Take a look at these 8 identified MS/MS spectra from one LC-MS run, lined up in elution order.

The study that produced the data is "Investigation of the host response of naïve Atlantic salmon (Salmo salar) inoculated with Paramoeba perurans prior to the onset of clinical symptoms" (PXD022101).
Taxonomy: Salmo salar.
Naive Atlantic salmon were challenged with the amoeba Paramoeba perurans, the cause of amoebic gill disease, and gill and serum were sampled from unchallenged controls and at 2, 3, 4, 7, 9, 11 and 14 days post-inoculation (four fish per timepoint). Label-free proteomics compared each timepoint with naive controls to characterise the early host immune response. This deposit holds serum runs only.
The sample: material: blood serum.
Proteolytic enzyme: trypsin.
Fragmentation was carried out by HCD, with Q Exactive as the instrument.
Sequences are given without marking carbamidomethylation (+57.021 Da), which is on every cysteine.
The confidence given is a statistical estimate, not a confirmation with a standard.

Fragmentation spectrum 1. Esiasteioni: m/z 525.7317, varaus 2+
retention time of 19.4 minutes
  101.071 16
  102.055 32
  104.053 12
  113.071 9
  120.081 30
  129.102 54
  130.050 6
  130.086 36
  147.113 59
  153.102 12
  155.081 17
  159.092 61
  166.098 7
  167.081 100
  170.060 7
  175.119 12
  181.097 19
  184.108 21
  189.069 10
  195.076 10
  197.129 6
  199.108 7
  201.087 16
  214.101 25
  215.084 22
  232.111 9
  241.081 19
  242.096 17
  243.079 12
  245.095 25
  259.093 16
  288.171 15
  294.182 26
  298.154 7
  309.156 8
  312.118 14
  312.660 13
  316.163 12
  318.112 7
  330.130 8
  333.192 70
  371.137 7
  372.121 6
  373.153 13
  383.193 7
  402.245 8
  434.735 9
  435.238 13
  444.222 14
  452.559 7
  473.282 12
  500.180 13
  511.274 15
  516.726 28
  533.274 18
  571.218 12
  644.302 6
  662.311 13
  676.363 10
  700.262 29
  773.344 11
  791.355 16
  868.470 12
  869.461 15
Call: QMEEAEWK
Chance of being right: 0.99
Next best: none found
Calculated monoisotopic mass: 1049.4488 Da; Precursor error: +0.0 ppm; Matched intensity: 54%; Measured neutral mass: 1049.449 Da; Stretches of unproven order: Q1-M2, A5-E6
Peak assignments:
  101.071 16 [a1+]
  102.055 32 [immonium E]
  104.053 12 [immonium M]
  113.071 9 [n/a]
  120.081 30 [n/a]
  129.102 54 [y1-H2O+]
  130.050 6 [n/a]
  130.086 36 [y1-NH3+]
  147.113 59 [y1+]
  153.102 12 [n/a]
  155.081 17 [n/a]
  159.092 61 [immonium W]
  166.098 7 [n/a]
  167.081 100 [n/a]
  170.060 7 [n/a]
  175.119 12 [n/a]
  181.097 19 [n/a]
  184.108 21 [n/a]
  189.069 10 [n/a]
  195.076 10 [n/a]
  197.129 6 [n/a]
  199.108 7 [n/a]
  201.087 16 [internal EA]
  214.101 25 [n/a]
  215.084 22 [n/a]
  232.111 9 [a2+]
  241.081 19 [internal EE-H2O]
  242.096 17 [b2-H2O+]
  243.079 12 [b2-NH3+]
  245.095 25 [n/a]
  259.093 16 [internal EE]
  288.171 15 [n/a]
  294.182 26 [n/a]
  298.154 7 [n/a]
  309.156 8 [n/a]
  312.118 14 [internal EEA-H2O]
  312.660 13 [n/a]
  316.163 12 [y2-NH3+]
  318.112 7 [n/a]
  330.130 8 [internal EEA]
  333.192 70 [y2+]
  371.137 7 [b3-H2O+]
  372.121 6 [b3-NH3+]
  373.153 13 [n/a]
  383.193 7 [n/a]
  402.245 8 [n/a]
  434.735 9 [n/a]
  435.238 13 [n/a]
  444.222 14 [y3-H2O+]
  452.559 7 [n/a]
  473.282 12 [n/a]
  500.180 13 [b4-H2O+]
  511.274 15 [n/a]
  516.726 28 [prec-H2O++]
  533.274 18 [y4+]
  571.218 12 [b5-H2O+]
  644.302 6 [y5-H2O+]
  662.311 13 [y5+]
  676.363 10 [n/a]
  700.262 29 [b6-H2O+]
  773.344 11 [y6-H2O+]
  791.355 16 [y6+]
  868.470 12 [n/a]
  869.461 15 [n/a]

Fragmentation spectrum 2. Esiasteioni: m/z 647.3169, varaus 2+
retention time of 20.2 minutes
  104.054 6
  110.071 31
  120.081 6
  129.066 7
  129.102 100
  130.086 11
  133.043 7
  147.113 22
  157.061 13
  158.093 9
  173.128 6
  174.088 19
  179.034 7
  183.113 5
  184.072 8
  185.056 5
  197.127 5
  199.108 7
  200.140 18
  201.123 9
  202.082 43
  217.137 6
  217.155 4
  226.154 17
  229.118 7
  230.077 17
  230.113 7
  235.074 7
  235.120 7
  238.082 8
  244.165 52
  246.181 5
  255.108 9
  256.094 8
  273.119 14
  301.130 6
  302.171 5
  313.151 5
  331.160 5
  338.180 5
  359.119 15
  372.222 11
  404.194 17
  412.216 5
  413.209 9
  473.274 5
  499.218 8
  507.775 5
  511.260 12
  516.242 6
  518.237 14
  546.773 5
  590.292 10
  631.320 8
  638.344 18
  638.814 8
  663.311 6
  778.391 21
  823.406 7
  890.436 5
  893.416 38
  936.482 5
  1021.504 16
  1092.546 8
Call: NSAKDFLNCPK
Chance of being right: 0.99
Next best: none found
Calculated monoisotopic mass: 1292.6183 Da; Precursor error: +0.7 ppm; Matched intensity: 64%; Measured neutral mass: 1292.619 Da; Stretches of unproven order: none
Peak assignments:
  104.054 6 [n/a]
  110.071 31 [n/a]
  120.081 6 [immonium F]
  129.066 7 [n/a]
  129.102 100 [y1-H2O+]
  130.086 11 [y1-NH3+]
  133.043 7 [immonium C(cam)]
  147.113 22 [y1+]
  157.061 13 [n/a]
  158.093 9 [n/a]
  173.128 6 [n/a]
  174.088 19 [a2+]
  179.034 7 [n/a]
  183.113 5 [n/a]
  184.072 8 [b2-H2O+]
  185.056 5 [b2-NH3+]
  197.127 5 [n/a]
  199.108 7 [n/a]
  200.140 18 [internal AK]
  201.123 9 [n/a]
  202.082 43 [b2+]
  217.137 6 [n/a]
  217.155 4 [n/a]
  226.154 17 [y2-H2O+]
  229.118 7 [n/a]
  230.077 17 [n/a]
  230.113 7 [n/a]
  235.074 7 [n/a]
  235.120 7 [n/a]
  238.082 8 [n/a]
  244.165 52 [y2+]
  246.181 5 [n/a]
  255.108 9 [b3-H2O+]
  256.094 8 [b3-NH3+]
  273.119 14 [b3+]
  301.130 6 [n/a]
  302.171 5 [n/a]
  313.151 5 [n/a]
  331.160 5 [n/a]
  338.180 5 [n/a]
  359.119 15 [n/a]
  372.222 11 [n/a]
  404.194 17 [y3+]
  412.216 5 [n/a]
  413.209 9 [n/a]
  473.274 5 [n/a]
  499.218 8 [b5-NH3+]
  507.775 5 [n/a]
  511.260 12 [y8++]
  516.242 6 [b5+]
  518.237 14 [y4+]
  546.773 5 [y9++]
  590.292 10 [y10++]
  631.320 8 [y5+]
  638.344 18 [n/a]
  638.814 8 [n/a]
  663.311 6 [b6+]
  778.391 21 [y6+]
  823.406 7 [n/a]
  890.436 5 [b8+]
  893.416 38 [y7+]
  936.482 5 [n/a]
  1021.504 16 [y8+]
  1092.546 8 [y9+]

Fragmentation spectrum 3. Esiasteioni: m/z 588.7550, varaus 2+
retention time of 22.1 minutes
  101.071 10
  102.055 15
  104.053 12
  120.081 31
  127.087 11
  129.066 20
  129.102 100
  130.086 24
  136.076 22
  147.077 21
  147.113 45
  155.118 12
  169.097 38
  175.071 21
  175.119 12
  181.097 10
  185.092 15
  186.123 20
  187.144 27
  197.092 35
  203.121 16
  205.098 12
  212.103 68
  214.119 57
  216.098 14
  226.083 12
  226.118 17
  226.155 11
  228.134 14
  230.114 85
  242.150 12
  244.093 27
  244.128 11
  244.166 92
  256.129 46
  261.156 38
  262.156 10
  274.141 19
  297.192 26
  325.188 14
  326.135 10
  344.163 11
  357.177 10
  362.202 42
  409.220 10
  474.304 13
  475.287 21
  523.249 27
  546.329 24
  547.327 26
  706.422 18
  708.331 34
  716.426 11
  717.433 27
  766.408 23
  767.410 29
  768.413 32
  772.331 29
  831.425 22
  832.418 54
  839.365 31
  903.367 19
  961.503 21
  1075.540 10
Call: SSVMSEM(ox)FSR
Chance of being right: 0.90
Next best: none found
Calculated monoisotopic mass: 1175.4951 Da; Precursor error: +0.3 ppm; Matched intensity: 16%; Measured neutral mass: 1175.495 Da; Stretches of unproven order: S5-M7, F8-S9
Peak assignments:
  101.071 10 [n/a]
  102.055 15 [immonium E]
  104.053 12 [immonium M]
  120.081 31 [immonium F]
  127.087 11 [n/a]
  129.066 20 [n/a]
  129.102 100 [n/a]
  130.086 24 [n/a]
  136.076 22 [n/a]
  147.077 21 [a2+]
  147.113 45 [n/a]
  155.118 12 [n/a]
  169.097 38 [n/a]
  175.071 21 [b2+]
  175.119 12 [y1+]
  181.097 10 [n/a]
  185.092 15 [n/a]
  186.123 20 [n/a]
  187.144 27 [n/a]
  197.092 35 [n/a]
  203.121 16 [n/a]
  205.098 12 [n/a]
  212.103 68 [n/a]
  214.119 57 [n/a]
  216.098 14 [n/a]
  226.083 12 [n/a]
  226.118 17 [n/a]
  226.155 11 [n/a]
  228.134 14 [n/a]
  230.114 85 [n/a]
  242.150 12 [n/a]
  244.093 27 [n/a]
  244.128 11 [n/a]
  244.166 92 [n/a]
  256.129 46 [b3-H2O+]
  261.156 38 [n/a]
  262.156 10 [n/a]
  274.141 19 [b3+]
  297.192 26 [n/a]
  325.188 14 [n/a]
  326.135 10 [n/a]
  344.163 11 [n/a]
  357.177 10 [n/a]
  362.202 42 [n/a]
  409.220 10 [y3+]
  474.304 13 [n/a]
  475.287 21 [n/a]
  523.249 27 [n/a]
  546.329 24 [n/a]
  547.327 26 [n/a]
  706.422 18 [n/a]
  708.331 34 [y6-CH4SO+]
  716.426 11 [n/a]
  717.433 27 [n/a]
  766.408 23 [n/a]
  767.410 29 [n/a]
  768.413 32 [n/a]
  772.331 29 [y6+]
  831.425 22 [n/a]
  832.418 54 [n/a]
  839.365 31 [n/a]
  903.367 19 [y7+]
  961.503 21 [n/a]
  1075.540 10 [n/a]
Probably co-isolated: VNEDGLALTNK/2 at m/z 587.31, with 147.11: y1+, 214.12: b2+, 261.16: y2+, 362.20: y3+, 475.29: y4+, 546.33: y5+, 716.43: y7+

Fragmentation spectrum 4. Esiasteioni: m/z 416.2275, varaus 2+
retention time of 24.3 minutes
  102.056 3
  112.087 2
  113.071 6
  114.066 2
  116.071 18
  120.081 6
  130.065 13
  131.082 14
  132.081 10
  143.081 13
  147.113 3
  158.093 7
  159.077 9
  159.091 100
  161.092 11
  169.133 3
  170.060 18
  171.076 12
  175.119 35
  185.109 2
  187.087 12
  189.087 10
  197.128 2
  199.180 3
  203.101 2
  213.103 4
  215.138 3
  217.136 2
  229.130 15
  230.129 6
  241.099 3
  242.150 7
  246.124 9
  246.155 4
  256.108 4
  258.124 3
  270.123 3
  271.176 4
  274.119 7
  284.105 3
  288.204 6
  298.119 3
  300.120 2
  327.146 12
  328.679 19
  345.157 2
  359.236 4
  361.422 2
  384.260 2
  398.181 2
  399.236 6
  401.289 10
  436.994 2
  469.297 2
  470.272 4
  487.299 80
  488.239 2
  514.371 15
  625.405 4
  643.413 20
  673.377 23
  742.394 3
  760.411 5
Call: ASWAGLAR
Chance of being right: 0.99
Next best: none found
Calculated monoisotopic mass: 830.4399 Da; Precursor error: +0.7 ppm; Matched intensity: 61%; Measured neutral mass: 830.440 Da; Stretches of unproven order: A4-G5
Peak assignments:
  102.056 3 [n/a]
  112.087 2 [immonium R-NH3]
  113.071 6 [n/a]
  114.066 2 [n/a]
  116.071 18 [n/a]
  120.081 6 [n/a]
  130.065 13 [n/a]
  131.082 14 [a2+]
  132.081 10 [n/a]
  143.081 13 [n/a]
  147.113 3 [n/a]
  158.093 7 [y1-NH3+]
  159.077 9 [b2+]
  159.091 100 [immonium W]
  161.092 11 [n/a]
  169.133 3 [n/a]
  170.060 18 [n/a]
  171.076 12 [n/a]
  175.119 35 [y1+]
  185.109 2 [n/a]
  187.087 12 [n/a]
  189.087 10 [n/a]
  197.128 2 [n/a]
  199.180 3 [n/a]
  203.101 2 [n/a]
  213.103 4 [n/a]
  215.138 3 [n/a]
  217.136 2 [n/a]
  229.130 15 [y2-NH3+]
  230.129 6 [internal WA-CO]
  241.099 3 [n/a]
  242.150 7 [internal AGL]
  246.124 9 [internal SW-CO]
  246.155 4 [y2+]
  256.108 4 [internal SW-H2O]
  258.124 3 [internal WA]
  270.123 3 [n/a]
  271.176 4 [n/a]
  274.119 7 [internal SW]
  284.105 3 [n/a]
  288.204 6 [n/a]
  298.119 3 [n/a]
  300.120 2 [n/a]
  327.146 12 [b3-H2O+]
  328.679 19 [y6-NH3++]
  345.157 2 [b3+]
  359.236 4 [y3+]
  361.422 2 [n/a]
  384.260 2 [n/a]
  398.181 2 [b4-H2O+]
  399.236 6 [y4-NH3+]
  401.289 10 [n/a]
  436.994 2 [n/a]
  469.297 2 [n/a]
  470.272 4 [y5-NH3+]
  487.299 80 [y5+]
  488.239 2 [n/a]
  514.371 15 [n/a]
  625.405 4 [n/a]
  643.413 20 [n/a]
  673.377 23 [y6+]
  742.394 3 [y7-H2O+]
  760.411 5 [y7+]

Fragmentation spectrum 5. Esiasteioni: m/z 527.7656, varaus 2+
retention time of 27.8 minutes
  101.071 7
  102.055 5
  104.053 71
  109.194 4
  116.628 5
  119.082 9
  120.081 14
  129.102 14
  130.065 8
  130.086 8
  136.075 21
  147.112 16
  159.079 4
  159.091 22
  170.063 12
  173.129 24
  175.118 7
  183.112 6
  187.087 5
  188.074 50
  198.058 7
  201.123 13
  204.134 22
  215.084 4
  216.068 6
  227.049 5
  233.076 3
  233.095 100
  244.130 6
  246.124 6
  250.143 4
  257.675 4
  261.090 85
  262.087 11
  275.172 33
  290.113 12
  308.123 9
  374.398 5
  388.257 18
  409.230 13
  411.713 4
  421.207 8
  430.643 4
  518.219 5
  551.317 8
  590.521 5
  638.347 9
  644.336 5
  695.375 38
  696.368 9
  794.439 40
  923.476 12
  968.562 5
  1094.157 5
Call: MEVGSYLAGK
Chance of being right: 0.99
Next best: none found
Calculated monoisotopic mass: 1053.5165 Da; Precursor error: +0.2 ppm; Matched intensity: 64%; Measured neutral mass: 1053.517 Da; Stretches of unproven order: none
Peak assignments:
  101.071 7 [n/a]
  102.055 5 [immonium E]
  104.053 71 [immonium M]
  109.194 4 [n/a]
  116.628 5 [n/a]
  119.082 9 [n/a]
  120.081 14 [n/a]
  129.102 14 [y1-H2O+]
  130.065 8 [n/a]
  130.086 8 [y1-NH3+]
  136.075 21 [immonium Y]
  147.112 16 [y1+]
  159.079 4 [n/a]
  159.091 22 [n/a]
  170.063 12 [n/a]
  173.129 24 [n/a]
  175.118 7 [n/a]
  183.112 6 [n/a]
  187.087 5 [n/a]
  188.074 50 [n/a]
  198.058 7 [n/a]
  201.123 13 [n/a]
  204.134 22 [y2+]
  215.084 4 [n/a]
  216.068 6 [n/a]
  227.049 5 [n/a]
  233.076 3 [n/a]
  233.095 100 [a2+]
  244.130 6 [internal VGS]
  246.124 6 [n/a]
  250.143 4 [n/a]
  257.675 4 [n/a]
  261.090 85 [b2+]
  262.087 11 [n/a]
  275.172 33 [y3+]
  290.113 12 [internal GSY-H2O]
  308.123 9 [internal GSY]
  374.398 5 [n/a]
  388.257 18 [y4+]
  409.230 13 [n/a]
  411.713 4 [n/a]
  421.207 8 [internal GSYL]
  430.643 4 [n/a]
  518.219 5 [n/a]
  551.317 8 [y5+]
  590.521 5 [n/a]
  638.347 9 [y6+]
  644.336 5 [n/a]
  695.375 38 [y7+]
  696.368 9 [n/a]
  794.439 40 [y8+]
  923.476 12 [y9+]
  968.562 5 [n/a]
  1094.157 5 [n/a]

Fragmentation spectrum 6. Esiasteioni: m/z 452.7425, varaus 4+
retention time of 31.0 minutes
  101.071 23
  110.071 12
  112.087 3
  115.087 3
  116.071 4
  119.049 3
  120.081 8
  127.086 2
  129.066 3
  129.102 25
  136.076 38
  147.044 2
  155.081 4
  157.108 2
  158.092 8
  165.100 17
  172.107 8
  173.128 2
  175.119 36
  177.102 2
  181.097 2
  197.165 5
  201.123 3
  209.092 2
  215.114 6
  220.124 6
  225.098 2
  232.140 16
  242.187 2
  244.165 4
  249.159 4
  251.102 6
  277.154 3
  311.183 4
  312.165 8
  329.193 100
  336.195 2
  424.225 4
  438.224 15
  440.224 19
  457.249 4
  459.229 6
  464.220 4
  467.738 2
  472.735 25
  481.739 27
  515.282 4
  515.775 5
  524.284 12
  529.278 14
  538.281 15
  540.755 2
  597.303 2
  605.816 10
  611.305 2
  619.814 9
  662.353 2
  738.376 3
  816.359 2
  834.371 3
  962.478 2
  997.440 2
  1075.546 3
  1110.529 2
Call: KLGFYEHSLYLQPGR
Chance of being right: 0.99
Next best: none found
Calculated monoisotopic mass: 1806.9417 Da; Precursor error: -0.4 ppm; Matched intensity: 76%; Measured neutral mass: 1806.941 Da; Stretches of unproven order: K1-L2, G3-E6
Peak assignments:
  101.071 23 [immonium Q]
  110.071 12 [immonium H]
  112.087 3 [immonium R-NH3]
  115.087 3 [n/a]
  116.071 4 [n/a]
  119.049 3 [n/a]
  120.081 8 [immonium F]
  127.086 2 [internal PG-CO]
  129.066 3 [n/a]
  129.102 25 [n/a]
  136.076 38 [immonium Y]
  147.044 2 [n/a]
  155.081 4 [internal PG]
  157.108 2 [y1-H2O+]
  158.092 8 [y1-NH3+]
  165.100 17 [y3++]
  172.107 8 [n/a]
  173.128 2 [internal SL-CO]
  175.119 36 [y1+]
  177.102 2 [n/a]
  181.097 2 [n/a]
  197.165 5 [n/a]
  201.123 3 [internal SL]
  209.092 2 [n/a]
  215.114 6 [y2-NH3+]
  220.124 6 [n/a]
  225.098 2 [internal HS]
  232.140 16 [y2+]
  242.187 2 [b2+]
  244.165 4 [n/a]
  249.159 4 [internal LY-CO]
  251.102 6 [n/a]
  277.154 3 [internal LY]
  311.183 4 [y3-H2O+]
  312.165 8 [y3-NH3+]
  329.193 100 [y3+]
  336.195 2 [n/a]
  424.225 4 [n/a]
  438.224 15 [b7++]
  440.224 19 [y4-NH3+]
  457.249 4 [y4+]
  459.229 6 [n/a]
  464.220 4 [n/a]
  467.738 2 [n/a]
  472.735 25 [b8-H2O++]
  481.739 27 [b8++]
  515.282 4 [n/a]
  515.775 5 [n/a]
  524.284 12 [n/a]
  529.278 14 [b9-H2O++]
  538.281 15 [b9++]
  540.755 2 [n/a]
  597.303 2 [n/a]
  605.816 10 [n/a]
  611.305 2 [b10-NH3++]
  619.814 9 [b10++]
  662.353 2 [n/a]
  738.376 3 [b6+]
  816.359 2 [n/a]
  834.371 3 [n/a]
  962.478 2 [b8+]
  997.440 2 [n/a]
  1075.546 3 [b9+]
  1110.529 2 [n/a]

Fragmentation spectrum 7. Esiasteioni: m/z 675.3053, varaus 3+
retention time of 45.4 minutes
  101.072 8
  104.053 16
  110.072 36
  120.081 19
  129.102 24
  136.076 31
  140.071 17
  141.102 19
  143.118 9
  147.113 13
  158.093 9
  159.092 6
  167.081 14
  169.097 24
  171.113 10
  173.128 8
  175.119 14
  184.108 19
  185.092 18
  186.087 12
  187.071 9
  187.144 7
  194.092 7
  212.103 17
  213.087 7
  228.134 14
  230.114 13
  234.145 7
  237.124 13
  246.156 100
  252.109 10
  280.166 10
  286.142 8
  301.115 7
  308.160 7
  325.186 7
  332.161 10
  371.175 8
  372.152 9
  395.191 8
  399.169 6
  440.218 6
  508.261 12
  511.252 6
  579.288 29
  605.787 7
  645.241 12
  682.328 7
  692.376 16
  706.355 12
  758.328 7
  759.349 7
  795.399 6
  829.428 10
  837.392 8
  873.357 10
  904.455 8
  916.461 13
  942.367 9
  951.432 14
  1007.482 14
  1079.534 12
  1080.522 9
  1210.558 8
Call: HNMDFIDSINMAQSSWK
Chance of being right: 0.99
Next best: none found
Calculated monoisotopic mass: 2022.8928 Da; Precursor error: +0.6 ppm; Matched intensity: 24%; Measured neutral mass: 2022.894 Da; Stretches of unproven order: H1-N2, M3-F5, S8-I9, A12-W16
Peak assignments:
  101.072 8 [immonium Q]
  104.053 16 [immonium M]
  110.072 36 [immonium H]
  120.081 19 [immonium F]
  129.102 24 [y1-H2O+]
  136.076 31 [n/a]
  140.071 17 [n/a]
  141.102 19 [n/a]
  143.118 9 [n/a]
  147.113 13 [y1+]
  158.093 9 [n/a]
  159.092 6 [immonium W]
  167.081 14 [n/a]
  169.097 24 [n/a]
  171.113 10 [n/a]
  173.128 8 [n/a]
  175.119 14 [n/a]
  184.108 19 [n/a]
  185.092 18 [n/a]
  186.087 12 [n/a]
  187.071 9 [n/a]
  187.144 7 [n/a]
  194.092 7 [n/a]
  212.103 17 [n/a]
  213.087 7 [n/a]
  228.134 14 [n/a]
  230.114 13 [n/a]
  234.145 7 [n/a]
  237.124 13 [n/a]
  246.156 100 [n/a]
  252.109 10 [b2+]
  280.166 10 [n/a]
  286.142 8 [n/a]
  301.115 7 [n/a]
  308.160 7 [n/a]
  325.186 7 [n/a]
  332.161 10 [n/a]
  371.175 8 [n/a]
  372.152 9 [n/a]
  395.191 8 [n/a]
  399.169 6 [n/a]
  440.218 6 [n/a]
  508.261 12 [n/a]
  511.252 6 [n/a]
  579.288 29 [n/a]
  605.787 7 [n/a]
  645.241 12 [b5+]
  682.328 7 [n/a]
  692.376 16 [n/a]
  706.355 12 [y6+]
  758.328 7 [b6+]
  759.349 7 [n/a]
  795.399 6 [n/a]
  829.428 10 [n/a]
  837.392 8 [y7+]
  873.357 10 [b7+]
  904.455 8 [n/a]
  916.461 13 [n/a]
  942.367 9 [b8-H2O+]
  951.432 14 [y8+]
  1007.482 14 [n/a]
  1079.534 12 [n/a]
  1080.522 9 [n/a]
  1210.558 8 [n/a]
Probably co-isolated: QTINADAVMYSHIAFDAR/3 at m/z 674.99, with 175.12: y1+, 230.11: b2+, 246.16: y2+, 579.29: y5+, 692.38: y6+, 829.43: y7+, 916.46: y8+

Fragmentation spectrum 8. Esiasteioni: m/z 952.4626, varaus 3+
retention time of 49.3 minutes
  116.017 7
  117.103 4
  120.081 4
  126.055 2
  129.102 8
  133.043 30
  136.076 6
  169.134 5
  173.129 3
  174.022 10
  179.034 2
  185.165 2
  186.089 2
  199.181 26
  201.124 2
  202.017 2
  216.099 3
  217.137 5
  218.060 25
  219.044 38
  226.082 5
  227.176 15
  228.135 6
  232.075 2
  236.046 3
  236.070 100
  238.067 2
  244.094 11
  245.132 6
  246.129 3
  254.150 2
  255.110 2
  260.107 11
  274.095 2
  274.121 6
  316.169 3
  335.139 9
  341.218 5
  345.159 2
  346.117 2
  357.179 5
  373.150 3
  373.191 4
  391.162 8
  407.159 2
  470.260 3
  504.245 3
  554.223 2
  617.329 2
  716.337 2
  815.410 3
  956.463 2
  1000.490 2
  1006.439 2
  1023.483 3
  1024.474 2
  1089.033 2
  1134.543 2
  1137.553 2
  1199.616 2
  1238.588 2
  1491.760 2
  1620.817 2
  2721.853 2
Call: ILNEFYNELKNIEGQKENACLVCG
Chance of being right: 0.90
Next best: none found
Calculated monoisotopic mass: 2854.3630 Da; Precursor error: +1.1 ppm; Matched intensity: 71%; Measured neutral mass: 2854.366 Da; Stretches of unproven order: Y6-E8, L9-I12, G14-N18, A19-L21, C23-G24
Peak assignments:
  116.017 7 [n/a]
  117.103 4 [n/a]
  120.081 4 [immonium F]
  126.055 2 [n/a]
  129.102 8 [n/a]
  133.043 30 [immonium C(cam)]
  136.076 6 [immonium Y]
  169.134 5 [n/a]
  173.129 3 [n/a]
  174.022 10 [n/a]
  179.034 2 [n/a]
  185.165 2 [n/a]
  186.089 2 [internal GQ]
  199.181 26 [a2+]
  201.124 2 [n/a]
  202.017 2 [n/a]
  216.099 3 [internal NE-CO]
  217.137 5 [n/a]
  218.060 25 [y2-H2O+]
  219.044 38 [n/a]
  226.082 5 [internal NE-H2O]
  227.176 15 [b2+]
  228.135 6 [internal LN]
  232.075 2 [internal AC]
  236.046 3 [n/a]
  236.070 100 [y2+]
  238.067 2 [n/a]
  244.094 11 [internal NE]
  245.132 6 [n/a]
  246.129 3 [internal CL-CO]
  254.150 2 [n/a]
  255.110 2 [n/a]
  260.107 11 [internal VC]
  274.095 2 [n/a]
  274.121 6 [internal CL]
  316.169 3 [n/a]
  335.139 9 [y3+]
  341.218 5 [b3+]
  345.159 2 [internal ACL]
  346.117 2 [internal NAC]
  357.179 5 [internal LNE]
  373.150 3 [internal NEF-H2O]
  373.191 4 [internal CLV]
  391.162 8 [internal NEF]
  407.159 2 [internal YNE]
  470.260 3 [b4+]
  504.245 3 [internal LNEF]
  554.223 2 [internal NEFY]
  617.329 2 [b5+]
  716.337 2 [n/a]
  815.410 3 [n/a]
  956.463 2 [n/a]
  1000.490 2 [n/a]
  1006.439 2 [b8-NH3+]
  1023.483 3 [b8+]
  1024.474 2 [n/a]
  1089.033 2 [b18++]
  1134.543 2 [n/a]
  1137.553 2 [n/a]
  1199.616 2 [n/a]
  1238.588 2 [n/a]
  1491.760 2 [b12+]
  1620.817 2 [b13+]
  2721.853 2 [n/a]